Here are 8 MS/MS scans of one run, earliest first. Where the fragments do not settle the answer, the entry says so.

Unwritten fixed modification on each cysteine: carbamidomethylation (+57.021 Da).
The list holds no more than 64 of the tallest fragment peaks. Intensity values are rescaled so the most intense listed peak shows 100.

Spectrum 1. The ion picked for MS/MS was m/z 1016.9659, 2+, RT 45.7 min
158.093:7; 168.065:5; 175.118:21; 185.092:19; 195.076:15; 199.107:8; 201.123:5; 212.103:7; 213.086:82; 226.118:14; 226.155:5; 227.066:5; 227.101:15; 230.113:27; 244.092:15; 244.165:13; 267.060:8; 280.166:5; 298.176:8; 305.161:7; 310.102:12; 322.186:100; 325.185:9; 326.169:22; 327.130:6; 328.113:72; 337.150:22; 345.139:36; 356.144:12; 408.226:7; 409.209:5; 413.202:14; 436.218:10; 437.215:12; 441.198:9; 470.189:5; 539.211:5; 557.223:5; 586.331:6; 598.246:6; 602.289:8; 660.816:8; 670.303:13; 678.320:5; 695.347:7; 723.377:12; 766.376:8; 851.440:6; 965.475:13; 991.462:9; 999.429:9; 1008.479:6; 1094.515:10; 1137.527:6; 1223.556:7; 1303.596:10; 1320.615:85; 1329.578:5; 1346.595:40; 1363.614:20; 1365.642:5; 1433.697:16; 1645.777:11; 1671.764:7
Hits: {"TQDPDLPEENQASK(+43.01)DFR": 0.85}
Chemical formula: C84H129N25O34
Calculated mass: 2031.9134 Da
Matched intensity: 60%
Bond coverage: 11 of 16
Protein: Complement C5 (C5, A0A6I9IAM9)
Organism: Vicugna pacos
Identified fragments:
158.093:7 y1-NH3; 168.065:5 unassigned; 175.118:21 y1; 185.092:19 unassigned; 195.076:15 unassigned; 199.107:8 int(PE-CO); 201.123:5 unassigned; 212.103:7 b2-H2O; 213.086:82 b2-NH3; 226.118:14 unassigned; 226.155:5 unassigned; 227.066:5 unassigned; 227.101:15 int(PE); 230.113:27 b2; 244.092:15 int(QD); 244.165:13 unassigned; 267.060:8 unassigned; 280.166:5 unassigned; 298.176:8 unassigned; 305.161:7 y2-NH3; 310.102:12 unassigned; 322.186:100 y2; 325.185:9 unassigned; 326.169:22 int(PDL); 327.130:6 b3-H2O; 328.113:72 b3-NH3; 337.150:22 unassigned; 345.139:36 b3; 356.144:12 int(PEE); 408.226:7 unassigned; 409.209:5 unassigned; 413.202:14 unassigned; 436.218:10 unassigned; 437.215:12 y3; 441.198:9 int(DPDL); 470.189:5 int(PEEN); 539.211:5 b5-H2O; 557.223:5 b5; 586.331:6 unassigned; 598.246:6 int(PEENQ); 602.289:8 unassigned; 660.816:8 unassigned; 670.303:13 b6; 678.320:5 y5-NH3; 695.347:7 y5; 723.377:12 unassigned; 766.376:8 y6; 851.440:6 unassigned; 965.475:13 unassigned; 991.462:9 y8-NH3; 999.429:9 unassigned; 1008.479:6 y8; 1094.515:10 unassigned; 1137.527:6 y9; 1223.556:7 unassigned; 1303.596:10 unassigned; 1320.615:85 unassigned; 1329.578:5 unassigned; 1346.595:40 y11-NH3; 1363.614:20 y11; 1365.642:5 unassigned; 1433.697:16 unassigned; 1645.777:11 unassigned; 1671.764:7 y14-NH3

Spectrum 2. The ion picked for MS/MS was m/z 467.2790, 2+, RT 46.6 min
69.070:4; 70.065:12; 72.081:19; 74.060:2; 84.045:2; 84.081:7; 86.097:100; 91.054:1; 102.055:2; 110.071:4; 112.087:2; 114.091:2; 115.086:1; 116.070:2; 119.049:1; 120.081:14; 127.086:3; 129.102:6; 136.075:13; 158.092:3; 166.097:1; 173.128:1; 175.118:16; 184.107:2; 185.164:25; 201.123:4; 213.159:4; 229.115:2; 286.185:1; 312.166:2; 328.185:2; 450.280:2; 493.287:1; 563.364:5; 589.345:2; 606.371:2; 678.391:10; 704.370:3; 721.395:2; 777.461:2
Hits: {"IVDLFK(+43.01)R": 0.55}
Identified fragments:
69.070:4 unassigned; 70.065:12 unassigned; 72.081:19 imm(V); 74.060:2 unassigned; 84.045:2 unassigned; 84.081:7 unassigned; 86.097:100 imm(L/I); 91.054:1 unassigned; 102.055:2 unassigned; 110.071:4 unassigned; 112.087:2 imm(R-NH3); 114.091:2 unassigned; 115.086:1 unassigned; 116.070:2 unassigned; 119.049:1 unassigned; 120.081:14 imm(F); 127.086:3 unassigned; 129.102:6 unassigned; 136.075:13 unassigned; 158.092:3 y1-NH3; 166.097:1 unassigned; 173.128:1 unassigned; 175.118:16 y1; 184.107:2 unassigned; 185.164:25 a2; 201.123:4 unassigned; 213.159:4 b2; 229.115:2 unassigned; 286.185:1 unassigned; 312.166:2 unassigned; 328.185:2 b3; 450.280:2 unassigned; 493.287:1 y3; 563.364:5 unassigned; 589.345:2 y4-NH3; 606.371:2 y4; 678.391:10 unassigned; 704.370:3 y5-NH3; 721.395:2 y5; 777.461:2 unassigned

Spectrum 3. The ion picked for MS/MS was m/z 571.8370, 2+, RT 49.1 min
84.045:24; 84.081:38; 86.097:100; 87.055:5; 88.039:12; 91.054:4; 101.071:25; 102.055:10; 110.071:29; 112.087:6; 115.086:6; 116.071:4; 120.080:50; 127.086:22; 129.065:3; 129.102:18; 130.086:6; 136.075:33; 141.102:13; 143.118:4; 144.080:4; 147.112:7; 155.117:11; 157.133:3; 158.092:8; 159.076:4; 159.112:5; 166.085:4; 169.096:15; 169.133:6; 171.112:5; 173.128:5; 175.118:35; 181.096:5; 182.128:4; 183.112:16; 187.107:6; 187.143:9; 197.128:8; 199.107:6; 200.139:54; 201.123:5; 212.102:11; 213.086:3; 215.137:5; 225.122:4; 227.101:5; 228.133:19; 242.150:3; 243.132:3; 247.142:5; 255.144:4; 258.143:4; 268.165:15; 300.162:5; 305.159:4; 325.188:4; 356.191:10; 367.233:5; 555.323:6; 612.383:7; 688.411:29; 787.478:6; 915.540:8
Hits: {"NIQVPAVVFR": 0.40}
Identified fragments:
84.045:24 imm(Q-NH3); 84.081:38 unassigned; 86.097:100 imm(L/I); 87.055:5 a1; 88.039:12 unassigned; 91.054:4 unassigned; 101.071:25 imm(Q); 102.055:10 unassigned; 110.071:29 unassigned; 112.087:6 imm(R-NH3); 115.086:6 unassigned; 116.071:4 unassigned; 120.080:50 imm(F); 127.086:22 unassigned; 129.065:3 unassigned; 129.102:18 unassigned; 130.086:6 unassigned; 136.075:33 unassigned; 141.102:13 int(PA-CO); 143.118:4 int(AV-CO); 144.080:4 unassigned; 147.112:7 unassigned; 155.117:11 unassigned; 157.133:3 unassigned; 158.092:8 y1-NH3; 159.076:4 unassigned; 159.112:5 unassigned; 166.085:4 unassigned; 169.096:15 int(PA); 169.133:6 int(VP-CO); 171.112:5 int(AV); 173.128:5 unassigned; 175.118:35 y1; 181.096:5 unassigned; 182.128:4 unassigned; 183.112:16 unassigned; 187.107:6 unassigned; 187.143:9 unassigned; 197.128:8 int(VP); 199.107:6 unassigned; 200.139:54 a2; 201.123:5 unassigned; 212.102:11 unassigned; 213.086:3 unassigned; 215.137:5 unassigned; 225.122:4 unassigned; 227.101:5 unassigned; 228.133:19 b2; 242.150:3 int(IQ); 243.132:3 unassigned; 247.142:5 int(VF); 255.144:4 unassigned; 258.143:4 unassigned; 268.165:15 int(VPA); 300.162:5 unassigned; 305.159:4 y2-NH3; 325.188:4 int(QVP); 356.191:10 b3; 367.233:5 int(VPAV); 555.323:6 unassigned; 612.383:7 unassigned; 688.411:29 y6; 787.478:6 y7; 915.540:8 y8

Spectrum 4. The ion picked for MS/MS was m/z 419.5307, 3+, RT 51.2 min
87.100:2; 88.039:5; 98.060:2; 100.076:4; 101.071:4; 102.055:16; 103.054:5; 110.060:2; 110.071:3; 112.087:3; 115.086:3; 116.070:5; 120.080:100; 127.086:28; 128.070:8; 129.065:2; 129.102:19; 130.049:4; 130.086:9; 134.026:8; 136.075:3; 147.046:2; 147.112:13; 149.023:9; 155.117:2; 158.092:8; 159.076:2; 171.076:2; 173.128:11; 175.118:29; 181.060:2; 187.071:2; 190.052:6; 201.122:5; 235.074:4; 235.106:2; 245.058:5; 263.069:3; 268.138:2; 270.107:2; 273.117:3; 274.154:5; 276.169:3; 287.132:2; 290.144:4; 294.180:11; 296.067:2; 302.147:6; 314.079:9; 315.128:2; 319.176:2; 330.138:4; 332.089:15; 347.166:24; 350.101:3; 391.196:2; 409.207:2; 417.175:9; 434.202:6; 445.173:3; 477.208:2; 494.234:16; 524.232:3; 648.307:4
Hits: {"FK(+43.01)DLGEDDFK": 0.55, "(+43.01)-FKDLGEDDFK": 0.30}
The fragments leave the site open.
Protein: Albumin (ALB, A0A6I9IHM8)
Organism: Vicugna pacos
Identified fragments under the best match:
87.100:2 unassigned; 88.039:5 imm(D); 98.060:2 unassigned; 100.076:4 unassigned; 101.071:4 unassigned; 102.055:16 imm(E); 103.054:5 unassigned; 110.060:2 unassigned; 110.071:3 unassigned; 112.087:3 unassigned; 115.086:3 unassigned; 116.070:5 unassigned; 120.080:100 imm(F); 127.086:28 unassigned; 128.070:8 unassigned; 129.065:2 unassigned; 129.102:19 y1-H2O; 130.049:4 unassigned; 130.086:9 y1-NH3; 134.026:8 unassigned; 136.075:3 unassigned; 147.046:2 unassigned; 147.112:13 y1; 149.023:9 unassigned; 155.117:2 unassigned; 158.092:8 unassigned; 159.076:2 unassigned; 171.076:2 unassigned; 173.128:11 unassigned; 175.118:29 unassigned; 181.060:2 unassigned; 187.071:2 unassigned; 190.052:6 unassigned; 201.122:5 unassigned; 235.074:4 unassigned; 235.106:2 unassigned; 245.058:5 unassigned; 263.069:3 unassigned; 268.138:2 unassigned; 270.107:2 unassigned; 273.117:3 unassigned; 274.154:5 unassigned; 276.169:3 y2-H2O; 287.132:2 unassigned; 290.144:4 unassigned; 294.180:11 y2; 296.067:2 unassigned; 302.147:6 b2-NH3; 314.079:9 unassigned; 315.128:2 unassigned; 319.176:2 b2; 330.138:4 unassigned; 332.089:15 unassigned; 347.166:24 unassigned; 350.101:3 unassigned; 391.196:2 y3-H2O; 409.207:2 y3; 417.175:9 b3-NH3; 434.202:6 b3; 445.173:3 unassigned; 477.208:2 unassigned; 494.234:16 unassigned; 524.232:3 y4; 648.307:4 unassigned

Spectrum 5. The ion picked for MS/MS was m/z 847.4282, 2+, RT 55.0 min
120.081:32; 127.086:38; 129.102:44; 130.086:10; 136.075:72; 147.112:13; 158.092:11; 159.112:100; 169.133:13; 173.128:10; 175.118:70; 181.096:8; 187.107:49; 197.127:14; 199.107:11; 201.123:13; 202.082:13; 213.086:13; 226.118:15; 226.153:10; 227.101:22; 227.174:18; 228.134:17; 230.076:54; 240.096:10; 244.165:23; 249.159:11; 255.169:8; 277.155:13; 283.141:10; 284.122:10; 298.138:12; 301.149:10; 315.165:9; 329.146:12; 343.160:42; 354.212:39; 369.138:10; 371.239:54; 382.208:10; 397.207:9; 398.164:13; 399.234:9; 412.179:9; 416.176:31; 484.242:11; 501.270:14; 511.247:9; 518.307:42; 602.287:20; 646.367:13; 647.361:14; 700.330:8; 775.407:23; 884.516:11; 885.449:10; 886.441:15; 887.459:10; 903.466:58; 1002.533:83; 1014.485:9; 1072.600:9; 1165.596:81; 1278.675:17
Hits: {"SVNDLYVQQ(+0.98)QFPVR": 0.75, "SVNDLYVQQQ(+0.98)FPVR": 0.20}
The fragments leave the site open.
Protein: Heparin cofactor 2 (SERPIND1, A0A6J0B1D2)
Organism: Vicugna pacos
Identified fragments under the best match:
120.081:32 imm(F); 127.086:38 unassigned; 129.102:44 unassigned; 130.086:10 unassigned; 136.075:72 imm(Y); 147.112:13 unassigned; 158.092:11 y1-NH3; 159.112:100 a2; 169.133:13 int(PV-CO); 173.128:10 unassigned; 175.118:70 y1; 181.096:8 unassigned; 187.107:49 b2; 197.127:14 int(PV); 199.107:11 unassigned; 201.123:13 unassigned; 202.082:13 int(ND-CO); 213.086:13 unassigned; 226.118:15 unassigned; 226.153:10 unassigned; 227.101:22 unassigned; 227.174:18 unassigned; 228.134:17 int(VQ); 230.076:54 int(ND); 240.096:10 unassigned; 244.165:23 unassigned; 249.159:11 int(LY-CO); 255.169:8 unassigned; 277.155:13 int(LY); 283.141:10 b3-H2O; 284.122:10 b3-NH3; 298.138:12 unassigned; 301.149:10 b3; 315.165:9 unassigned; 329.146:12 int(VND); 343.160:42 int(NDL); 354.212:39 y3-NH3; 369.138:10 unassigned; 371.239:54 y3; 382.208:10 unassigned; 397.207:9 unassigned; 398.164:13 b4-H2O; 399.234:9 unassigned; 412.179:9 unassigned; 416.176:31 b4; 484.242:11 unassigned; 501.270:14 unassigned; 511.247:9 b5-H2O; 518.307:42 y4; 602.287:20 unassigned; 646.367:13 y5; 647.361:14 unassigned; 700.330:8 unassigned; 775.407:23 y6; 884.516:11 unassigned; 885.449:10 unassigned; 886.441:15 y7-NH3; 887.459:10 unassigned; 903.466:58 y7; 1002.533:83 y8; 1014.485:9 unassigned; 1072.600:9 unassigned; 1165.596:81 y9; 1278.675:17 y10

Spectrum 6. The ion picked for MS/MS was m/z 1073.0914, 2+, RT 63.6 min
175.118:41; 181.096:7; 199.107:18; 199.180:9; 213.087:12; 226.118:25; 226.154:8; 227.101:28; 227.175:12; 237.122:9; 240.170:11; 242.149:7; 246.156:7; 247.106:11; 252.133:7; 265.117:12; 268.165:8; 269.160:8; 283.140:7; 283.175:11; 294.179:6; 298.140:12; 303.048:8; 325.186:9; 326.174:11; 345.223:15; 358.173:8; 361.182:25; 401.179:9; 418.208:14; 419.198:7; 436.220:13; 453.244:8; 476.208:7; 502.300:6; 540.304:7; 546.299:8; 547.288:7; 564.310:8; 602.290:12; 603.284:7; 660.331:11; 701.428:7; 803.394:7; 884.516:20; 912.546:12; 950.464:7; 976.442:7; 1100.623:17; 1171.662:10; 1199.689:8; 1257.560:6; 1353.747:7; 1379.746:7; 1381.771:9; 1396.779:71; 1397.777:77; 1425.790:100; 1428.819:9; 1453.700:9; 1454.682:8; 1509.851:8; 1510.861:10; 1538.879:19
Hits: unknown

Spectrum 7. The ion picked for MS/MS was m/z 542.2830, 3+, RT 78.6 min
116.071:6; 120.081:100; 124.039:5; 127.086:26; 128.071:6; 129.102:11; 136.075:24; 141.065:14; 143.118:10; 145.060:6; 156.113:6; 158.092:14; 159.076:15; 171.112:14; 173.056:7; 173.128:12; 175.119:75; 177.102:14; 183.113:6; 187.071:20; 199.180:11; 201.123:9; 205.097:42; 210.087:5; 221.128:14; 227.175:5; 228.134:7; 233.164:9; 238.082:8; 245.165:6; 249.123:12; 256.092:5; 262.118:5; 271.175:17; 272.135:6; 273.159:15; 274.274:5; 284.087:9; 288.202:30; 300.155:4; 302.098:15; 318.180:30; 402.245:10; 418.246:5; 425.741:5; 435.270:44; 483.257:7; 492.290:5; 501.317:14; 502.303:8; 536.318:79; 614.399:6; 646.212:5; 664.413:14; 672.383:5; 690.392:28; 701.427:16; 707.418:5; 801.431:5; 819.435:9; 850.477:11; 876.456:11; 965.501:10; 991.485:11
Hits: unknown

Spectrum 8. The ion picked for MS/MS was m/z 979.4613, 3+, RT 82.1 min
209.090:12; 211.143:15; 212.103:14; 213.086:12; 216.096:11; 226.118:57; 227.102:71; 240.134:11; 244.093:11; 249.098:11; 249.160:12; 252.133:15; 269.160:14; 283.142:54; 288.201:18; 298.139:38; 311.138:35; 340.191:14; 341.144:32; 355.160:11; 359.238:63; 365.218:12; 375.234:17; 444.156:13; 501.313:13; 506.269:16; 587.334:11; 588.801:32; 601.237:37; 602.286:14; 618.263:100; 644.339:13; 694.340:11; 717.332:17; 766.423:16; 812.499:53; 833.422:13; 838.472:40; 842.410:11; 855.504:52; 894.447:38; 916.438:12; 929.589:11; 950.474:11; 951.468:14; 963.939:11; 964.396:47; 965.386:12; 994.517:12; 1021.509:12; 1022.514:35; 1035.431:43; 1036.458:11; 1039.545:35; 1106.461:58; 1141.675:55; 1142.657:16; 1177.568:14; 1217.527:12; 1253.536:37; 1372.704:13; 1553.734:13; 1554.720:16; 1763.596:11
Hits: no reliable match

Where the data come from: Source organism: Vicugna pacos. Enzymatic digestion was performed using trypsin. Spectra were recorded on Q Exactive using HCD fragmentation.